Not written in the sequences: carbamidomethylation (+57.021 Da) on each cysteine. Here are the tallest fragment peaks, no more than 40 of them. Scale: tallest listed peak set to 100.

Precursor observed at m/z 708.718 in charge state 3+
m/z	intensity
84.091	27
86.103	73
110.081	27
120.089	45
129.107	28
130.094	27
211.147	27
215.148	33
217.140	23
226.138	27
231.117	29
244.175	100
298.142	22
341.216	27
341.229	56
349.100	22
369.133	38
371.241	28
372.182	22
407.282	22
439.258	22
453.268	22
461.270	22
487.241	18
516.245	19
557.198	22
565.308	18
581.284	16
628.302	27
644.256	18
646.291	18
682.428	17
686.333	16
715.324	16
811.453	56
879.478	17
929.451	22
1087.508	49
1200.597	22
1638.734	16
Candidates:
#1 KIEPCMGLSALLELDLPPK, probability 0.99
Monoisotopic mass: 2123.1370 Da; Intensity explained: 36%; Backbone bonds with an ion: 9 of 18
Fragment assignments:
ion	m/z
y2	244.18
y3	341.22
y6	682.43
y7	811.45
b3	371.24
b5	628.30
b8	929.45
b10	1087.51
b11	1200.60
b4-NH3^2	226.14
int. CMG	349.10
int. LDLP	439.26

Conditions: The sample: organism: Helicobacter pylori. Digestion of the proteins employed trypsin.